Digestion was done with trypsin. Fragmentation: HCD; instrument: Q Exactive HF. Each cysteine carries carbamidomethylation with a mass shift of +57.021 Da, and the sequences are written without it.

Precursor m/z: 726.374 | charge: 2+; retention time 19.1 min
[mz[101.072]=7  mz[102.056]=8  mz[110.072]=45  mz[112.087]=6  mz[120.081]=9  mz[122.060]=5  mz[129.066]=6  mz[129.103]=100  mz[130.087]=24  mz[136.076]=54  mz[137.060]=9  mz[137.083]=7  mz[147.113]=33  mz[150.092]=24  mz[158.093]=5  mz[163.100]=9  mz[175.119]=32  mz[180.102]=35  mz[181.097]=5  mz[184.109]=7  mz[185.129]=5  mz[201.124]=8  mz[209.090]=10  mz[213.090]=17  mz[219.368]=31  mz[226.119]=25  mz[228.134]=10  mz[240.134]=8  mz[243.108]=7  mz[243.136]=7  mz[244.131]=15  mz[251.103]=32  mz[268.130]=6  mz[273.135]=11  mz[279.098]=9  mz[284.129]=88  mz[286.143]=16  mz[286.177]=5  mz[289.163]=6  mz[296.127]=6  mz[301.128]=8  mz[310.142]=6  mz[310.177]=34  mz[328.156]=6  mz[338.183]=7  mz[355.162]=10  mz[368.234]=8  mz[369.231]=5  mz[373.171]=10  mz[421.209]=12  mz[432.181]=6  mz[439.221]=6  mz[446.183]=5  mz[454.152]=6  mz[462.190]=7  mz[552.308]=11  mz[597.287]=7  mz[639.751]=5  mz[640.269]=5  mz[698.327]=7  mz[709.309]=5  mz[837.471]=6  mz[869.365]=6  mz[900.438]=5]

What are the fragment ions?
147.113 is y1, 310.177 is y2, 439.221 is y3, 552.308 is y4, 837.471 is y7, 244.131 is b2, 373.171 is b3, 900.438 is b8, 129.103 is y1-H2O, 130.087 is y1-NH3, 421.209 is y3-H2O, 226.119 is b2-H2O, 355.162 is b3-H2O, 286.177 is int. TAL, 101.072 is Q immonium, 102.056 is E immonium, 136.076 is Y immonium

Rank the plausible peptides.
DKENQTALLEYK
Probability correct: 99%
Not ruled out: none

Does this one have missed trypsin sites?
Number missed: 1, directly after K2.

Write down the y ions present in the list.
y1, y2, y3, y4 and y7.

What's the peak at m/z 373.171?
The signal at m/z 373.171 is annotated b3: the first 3 residues (DKE), charge 1+.